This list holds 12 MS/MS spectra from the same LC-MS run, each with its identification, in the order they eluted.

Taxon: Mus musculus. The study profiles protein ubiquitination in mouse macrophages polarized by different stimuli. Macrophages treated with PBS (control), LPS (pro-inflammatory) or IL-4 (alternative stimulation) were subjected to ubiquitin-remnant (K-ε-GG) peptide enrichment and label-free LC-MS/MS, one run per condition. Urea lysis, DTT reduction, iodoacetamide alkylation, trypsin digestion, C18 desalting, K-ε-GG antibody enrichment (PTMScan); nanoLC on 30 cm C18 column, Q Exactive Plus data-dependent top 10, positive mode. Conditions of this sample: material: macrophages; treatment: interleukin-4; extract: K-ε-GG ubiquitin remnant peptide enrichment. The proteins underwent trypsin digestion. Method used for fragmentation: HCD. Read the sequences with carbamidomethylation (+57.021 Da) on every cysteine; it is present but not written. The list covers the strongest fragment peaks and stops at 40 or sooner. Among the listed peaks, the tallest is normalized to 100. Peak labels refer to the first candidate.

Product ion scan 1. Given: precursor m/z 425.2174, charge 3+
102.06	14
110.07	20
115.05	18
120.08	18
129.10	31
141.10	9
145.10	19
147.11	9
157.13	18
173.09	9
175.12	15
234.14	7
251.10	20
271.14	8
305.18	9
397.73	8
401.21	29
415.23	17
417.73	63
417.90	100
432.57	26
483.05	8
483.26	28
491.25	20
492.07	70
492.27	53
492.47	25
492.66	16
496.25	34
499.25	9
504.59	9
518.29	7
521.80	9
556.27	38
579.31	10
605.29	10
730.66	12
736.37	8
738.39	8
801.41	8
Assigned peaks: 147.11 [y1 +K], 234.14 [y2 +S], 305.18 [y3 +A], 491.25 [y5 +GE], 605.29 [y6 +N], 556.27 [b4], 129.10 [y1-H2O], 102.06 [immonium E]
Peptide call: K[GG]PSELNGEASK
Assignment confidence: 90%
Next best: none found
Mods: a diglycine remnant of ubiquitin on K1
Precursor mass error: -0.5 ppm
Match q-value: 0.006
Protein's organism: Mus musculus

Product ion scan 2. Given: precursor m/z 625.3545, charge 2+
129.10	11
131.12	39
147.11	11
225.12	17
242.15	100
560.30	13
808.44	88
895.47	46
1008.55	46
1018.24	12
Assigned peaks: 147.11 [y1 +K], 808.44 [y6], 895.47 [y7 +S], 1008.55 [y8 +L], 242.15 [b2 +LQ], 129.10 [y1-H2O], 560.30 [y9-NH3^2+], 225.12 [b2-NH3]
Peptide call: LQLSPGHK[GG]QK
Assignment confidence: 90%
Next best: none found
Mods: a diglycine remnant of ubiquitin on K8
Precursor mass error: +0.5 ppm
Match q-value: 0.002
Protein's organism: Mus musculus

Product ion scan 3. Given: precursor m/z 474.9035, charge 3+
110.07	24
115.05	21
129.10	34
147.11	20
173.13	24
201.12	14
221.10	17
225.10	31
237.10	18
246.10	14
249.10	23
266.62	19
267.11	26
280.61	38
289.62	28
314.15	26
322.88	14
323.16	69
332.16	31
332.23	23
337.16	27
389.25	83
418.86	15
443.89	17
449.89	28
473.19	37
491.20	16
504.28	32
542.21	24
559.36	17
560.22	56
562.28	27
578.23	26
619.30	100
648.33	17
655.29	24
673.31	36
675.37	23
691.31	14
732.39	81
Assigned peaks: 147.11 [y1 +K], 389.25 [y2 +K[GG]], 504.28 [y3 +D], 619.30 [y4 +D], 732.39 [y5 +L], 267.11 [b2 +EH], 491.20 [b4 +SH], 246.10 [b4^2+], 578.23 [b5 +S], 289.62 [b5^2+], 691.31 [b6 +L], 129.10 [y1-H2O], 249.10 [b2-H2O], 473.19 [b4-H2O], 237.10 [b4-H2O^2+], 560.22 [b5-H2O], 280.61 [b5-H2O^2+], 673.31 [b6-H2O], 337.16 [b6-H2O^2+], 173.13 [internal SL-CO], 201.12 [internal SL], 225.10 [internal HS], 110.07 [immonium H]
Peptide call: EHSHSLLDDK[GG]K
Assignment confidence: 95%
Next best: none found
Mods: a diglycine remnant of ubiquitin on K10
Precursor mass error: -0.9 ppm
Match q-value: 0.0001
Protein's organism: Mus musculus

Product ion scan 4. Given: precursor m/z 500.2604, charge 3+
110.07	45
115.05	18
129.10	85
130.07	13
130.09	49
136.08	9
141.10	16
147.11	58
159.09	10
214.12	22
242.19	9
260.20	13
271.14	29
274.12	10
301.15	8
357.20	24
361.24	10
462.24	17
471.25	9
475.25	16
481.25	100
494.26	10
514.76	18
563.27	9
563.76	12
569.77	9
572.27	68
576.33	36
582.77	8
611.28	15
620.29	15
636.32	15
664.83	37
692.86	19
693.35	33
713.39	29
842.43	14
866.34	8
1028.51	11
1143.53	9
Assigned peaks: 147.11 [y1 +K], 260.20 [y2 +L], 361.24 [y3 +T], 576.33 [y5 +SQ], 713.39 [y6 +H], 357.20 [y6^2+], 842.43 [y7 +E], 1028.51 [y8 +W], 514.76 [y8^2+], 1143.53 [y9 +D], 572.27 [y9^2+], 693.35 [y10^2+ +K[GG]], 471.25 [b3 +LK[GG]D], 569.77 [b8^2+], 620.29 [b9^2+ +T], 129.10 [y1-H2O], 130.09 [y1-NH3], 242.19 [y2-H2O], 563.27 [y9-H2O^2+], 563.76 [y9-NH3^2+], 611.28 [b9-H2O^2+], 494.26 [parent-H2O^3+], 110.07 [immonium H], 159.09 [immonium W]
Peptide call: LK[GG]DWEHSQTLK
Assignment confidence: 99%
Next best: none found
Mods: a diglycine remnant of ubiquitin on K2
Precursor mass error: +1.2 ppm
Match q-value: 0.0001
Protein's organism: Mus musculus

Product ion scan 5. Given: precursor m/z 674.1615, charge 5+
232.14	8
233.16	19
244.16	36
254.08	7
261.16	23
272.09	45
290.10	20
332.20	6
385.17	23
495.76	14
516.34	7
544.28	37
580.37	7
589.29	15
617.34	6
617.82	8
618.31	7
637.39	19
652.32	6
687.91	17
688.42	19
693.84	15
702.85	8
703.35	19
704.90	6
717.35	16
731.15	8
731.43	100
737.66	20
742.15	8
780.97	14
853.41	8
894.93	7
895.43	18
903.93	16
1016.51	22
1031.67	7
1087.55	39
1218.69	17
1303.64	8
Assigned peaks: 244.16 [y2 +PK], 1031.67 [y9], 516.34 [y9^2+], 580.37 [y10^2+ +Q], 637.39 [y11^2+ +N], 687.91 [y12^2+ +T], 731.43 [y13^2+ +S], 780.97 [y14^2+ +V], 290.10 [b3 +DSS], 853.41 [b15^2+], 903.93 [b16^2+ +T], 272.09 [b3-H2O], 385.17 [b4-H2O], 894.93 [b16-H2O^2+], 688.42 [y12^2+ M+1]
Peptide call: DSSLPAK[GG]NRPPDPSETVSTNQPPRPIVKPK
Assignment confidence: 90%
Next best: none found
Mods: a diglycine remnant of ubiquitin on K7
Precursor mass error: +0.6 ppm
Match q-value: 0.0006
Protein's organism: Mus musculus

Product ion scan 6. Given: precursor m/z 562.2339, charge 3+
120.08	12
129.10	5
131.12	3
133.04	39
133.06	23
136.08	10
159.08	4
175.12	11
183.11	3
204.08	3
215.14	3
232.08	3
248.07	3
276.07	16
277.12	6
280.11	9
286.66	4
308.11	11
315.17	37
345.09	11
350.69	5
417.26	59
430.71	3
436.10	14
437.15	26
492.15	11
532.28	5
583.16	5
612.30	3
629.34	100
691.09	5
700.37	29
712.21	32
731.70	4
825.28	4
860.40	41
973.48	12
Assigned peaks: 175.12 [y1 +R], 417.26 [y2 +K[GG]], 532.28 [y3 +D], 629.34 [y4 +P], 315.17 [y4^2+], 700.37 [y5 +A], 350.69 [y5^2+], 860.40 [y6 +C], 430.71 [y6^2+], 973.48 [y7 +I], 276.07 [b2 +DC], 436.10 [b3 +C], 583.16 [b4 +F], 712.21 [b5 +E], 825.28 [b6 +I], 612.30 [y4-NH3], 248.07 [a2], 204.08 [internal CA-CO], 232.08 [internal CA], 277.12 [internal FE], 280.11 [internal CF-CO], 308.11 [internal CF], 437.15 [internal CFE], 120.08 [immonium F], 133.04 [immonium C(cam)]
Peptide call: DCCFEICAPDK[GG]R
Assignment confidence: 99%
Next best: none found
Mods: a diglycine remnant of ubiquitin on K11
Precursor mass error: -0.3 ppm
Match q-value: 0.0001
Protein's organism: Mus musculus

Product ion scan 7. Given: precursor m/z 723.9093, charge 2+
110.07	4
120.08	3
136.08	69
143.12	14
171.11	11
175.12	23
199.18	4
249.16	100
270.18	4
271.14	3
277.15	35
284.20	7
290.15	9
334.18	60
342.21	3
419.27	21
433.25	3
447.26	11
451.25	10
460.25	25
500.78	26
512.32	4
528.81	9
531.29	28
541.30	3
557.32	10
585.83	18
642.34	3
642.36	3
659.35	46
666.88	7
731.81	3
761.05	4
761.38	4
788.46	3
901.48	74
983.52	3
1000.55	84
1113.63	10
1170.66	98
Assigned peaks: 175.12 [y1 +R], 290.15 [y2 +D], 460.25 [y4 +GL], 531.29 [y5 +A], 659.35 [y6 +Q], 901.48 [y7 +K[GG]], 451.25 [y7^2+], 1000.55 [y8 +V], 500.78 [y8^2+], 1113.63 [y9 +I], 557.32 [y9^2+], 1170.66 [y10 +G], 585.83 [y10^2+], 277.15 [b2 +YI], 334.18 [b3 +G], 447.26 [b4 +I], 788.46 [b6 +VK[GG]], 983.52 [y8-NH3], 249.16 [a2], 419.27 [a4], 143.12 [internal IG-CO], 171.11 [internal IG], 270.18 [internal GIV], 284.20 [internal IGI], 342.21 [internal VK[GG]], 512.32 [internal GIVK[GG]], 136.08 [immonium Y]
Peptide call: YIGIVK[GG]QAGLDR
Assignment confidence: 99%
Next best: none found
Mods: a diglycine remnant of ubiquitin on K6
Precursor mass error: +3.4 ppm
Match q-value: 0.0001
Protein's organism: Mus musculus

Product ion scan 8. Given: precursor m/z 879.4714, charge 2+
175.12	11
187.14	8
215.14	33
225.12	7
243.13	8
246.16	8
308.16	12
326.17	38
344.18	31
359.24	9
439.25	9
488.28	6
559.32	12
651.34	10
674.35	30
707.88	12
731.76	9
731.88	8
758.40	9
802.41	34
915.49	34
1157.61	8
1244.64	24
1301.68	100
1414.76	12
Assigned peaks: 175.12 [y1 +R], 246.16 [y2 +A], 359.24 [y3 +I], 488.28 [y4 +E], 559.32 [y5 +A], 674.35 [y6 +D], 802.41 [y7 +Q], 915.49 [y8 +L], 1157.61 [y9 +K[GG]], 1244.64 [y10 +S], 1301.68 [y11 +G], 651.34 [y11^2+], 1414.76 [y12 +I], 707.88 [y12^2+], 758.40 [y13^2+ +T], 243.13 [b2 +EL], 344.18 [b3 +T], 225.12 [b2-H2O], 326.17 [b3-H2O], 439.25 [b4-H2O], 215.14 [a2]
Peptide call: ELTIGSK[GG]LQDAEIAR
Assignment confidence: 99%
Next best: none found
Mods: a diglycine remnant of ubiquitin on K7
Precursor mass error: -2.1 ppm
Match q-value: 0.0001
Protein's organism: Mus musculus

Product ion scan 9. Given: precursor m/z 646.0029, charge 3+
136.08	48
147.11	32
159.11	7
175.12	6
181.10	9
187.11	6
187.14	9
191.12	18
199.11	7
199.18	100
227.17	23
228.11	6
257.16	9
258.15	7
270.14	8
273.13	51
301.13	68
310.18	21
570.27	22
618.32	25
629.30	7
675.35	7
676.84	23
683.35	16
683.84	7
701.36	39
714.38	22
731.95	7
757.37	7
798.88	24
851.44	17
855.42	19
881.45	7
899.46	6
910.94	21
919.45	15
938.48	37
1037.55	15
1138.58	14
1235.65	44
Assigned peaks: 147.11 [y1 +K], 310.18 [y2 +Y], 714.38 [y6], 851.44 [y7 +H], 938.48 [y8 +S], 1037.55 [y9 +V], 1138.58 [y10 +T], 1235.65 [y11 +P], 618.32 [y11^2+], 301.13 [b2 +HY], 701.36 [b6], 899.46 [b8 +PT], 683.84 [b13^2+], 757.37 [b14^2+ +F], 570.27 [b5-H2O], 683.35 [b6-H2O], 881.45 [b8-H2O], 273.13 [a2], 159.11 [internal SV-CO], 181.10 [internal PT-H2O], 187.11 [internal SV], 199.11 [internal PT], 136.08 [immonium Y]
Peptide call: HYSVTLPTVSHSGFLYK
Assignment confidence: 99%
Next best: none found
Mods: none
Precursor mass error: -1.1 ppm
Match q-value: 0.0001
Protein's organism: Mus musculus

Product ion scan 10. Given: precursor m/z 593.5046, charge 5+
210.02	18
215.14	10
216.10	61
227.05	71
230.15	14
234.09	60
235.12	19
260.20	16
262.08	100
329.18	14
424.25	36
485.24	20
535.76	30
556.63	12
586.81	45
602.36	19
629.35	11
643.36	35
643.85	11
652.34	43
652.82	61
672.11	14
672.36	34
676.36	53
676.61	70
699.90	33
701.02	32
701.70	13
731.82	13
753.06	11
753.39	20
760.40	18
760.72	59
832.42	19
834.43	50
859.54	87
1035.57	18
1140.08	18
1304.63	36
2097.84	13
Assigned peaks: 260.20 [y2 +LK], 602.36 [y5 +VGW], 832.42 [y7 +DD], 485.24 [y8^2+ +H], 535.76 [y9^2+ +T], 1304.63 [y11 +PH], 652.82 [y11^2+], 834.43 [y14^2+ +HLL], 556.63 [y14^3+], 1140.08 [y20^2+], 760.40 [y20^3+], 262.08 [b2 +TC], 234.09 [a2], 424.25 [internal PPTK]
Peptide call: TCPPTKPGMLNVHLLPHTHDDVGWLK
Assignment confidence: 90%
Next best: none found
Mods: only the fixed ones
Precursor mass error: -2.7 ppm
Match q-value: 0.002
Protein's organism: Mus musculus

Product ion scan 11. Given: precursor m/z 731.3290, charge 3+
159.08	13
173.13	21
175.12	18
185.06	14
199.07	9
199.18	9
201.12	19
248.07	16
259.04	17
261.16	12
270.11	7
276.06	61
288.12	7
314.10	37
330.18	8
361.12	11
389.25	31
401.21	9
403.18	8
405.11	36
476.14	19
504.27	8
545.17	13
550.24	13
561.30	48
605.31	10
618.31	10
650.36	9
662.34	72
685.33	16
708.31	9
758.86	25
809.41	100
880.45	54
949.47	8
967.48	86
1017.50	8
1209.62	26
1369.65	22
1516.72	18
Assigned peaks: 175.12 [y1 +R], 389.25 [y3 +TL], 504.27 [y4 +D], 561.30 [y5 +G], 662.34 [y6 +T], 809.41 [y7 +F], 880.45 [y8 +A], 967.48 [y9 +S], 1209.62 [y10 +K[GG]], 605.31 [y10^2+], 1369.65 [y11 +C], 685.33 [y11^2+], 1516.72 [y12 +F], 758.86 [y12^2+], 276.06 [b2 +DC], 405.11 [b3 +E], 476.14 [b4 +A], 949.47 [y9-H2O], 545.17 [b5-H2O], 248.07 [a2], 159.08 [internal AS], 173.13 [internal SI-CO], 201.12 [internal SI], 270.11 [internal EAS-H2O], 288.12 [internal EAS], 330.18 [internal K[GG]S], 361.12 [internal CEA], 401.21 [internal K[GG]SA], 403.18 [internal CK[GG]], 550.24 [internal FCK[GG]]
Peptide call: DCEASIFCK[GG]SAFTGDTLR
Assignment confidence: 99%
Next best: none found
Mods: a diglycine remnant of ubiquitin on K9
Precursor mass error: -1.0 ppm
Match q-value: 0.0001
Protein's organism: Mus musculus

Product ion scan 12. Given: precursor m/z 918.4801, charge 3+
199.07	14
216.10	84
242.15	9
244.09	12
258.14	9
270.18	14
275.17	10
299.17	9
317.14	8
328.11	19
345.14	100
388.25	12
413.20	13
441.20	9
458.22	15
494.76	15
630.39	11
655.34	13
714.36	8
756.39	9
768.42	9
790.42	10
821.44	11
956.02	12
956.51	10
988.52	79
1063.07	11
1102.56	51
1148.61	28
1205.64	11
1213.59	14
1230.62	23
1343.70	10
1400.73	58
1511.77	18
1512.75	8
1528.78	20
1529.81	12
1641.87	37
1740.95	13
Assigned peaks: 275.17 [y2 +QK], 388.25 [y3 +I], 630.39 [y4 +K[GG]], 790.42 [y5 +C], 988.52 [y7 +PT], 494.76 [y7^2+], 1102.56 [y8 +N], 1230.62 [y9 +Q], 1343.70 [y10 +L], 1400.73 [y11 +G], 1528.78 [y12 +Q], 1641.87 [y13 +L], 821.44 [y13^2+], 1740.95 [y14 +V], 956.02 [y16^2+ +GL], 1148.61 [y21^2+], 216.10 [b2 +TN], 345.14 [b3 +E], 458.22 [b4 +L], 258.14 [y2-NH3], 1213.59 [y9-NH3], 1511.77 [y12-NH3], 756.39 [y12-NH3^2+], 199.07 [b2-NH3], 328.11 [b3-NH3], 441.20 [b4-NH3], 317.14 [a3], 242.15 [internal LQ], 244.09 [internal NE], 270.18 [internal VGL], 299.17 [internal LQG], 714.36 [internal PTCK[GG]I]
Peptide call: TNELGDGGVGLVLQGLQNPTCK[GG]IQK
Assignment confidence: 99%
Next best: none found
Mods: a diglycine remnant of ubiquitin on K22
Precursor mass error: +0.3 ppm
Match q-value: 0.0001
Protein's organism: Mus musculus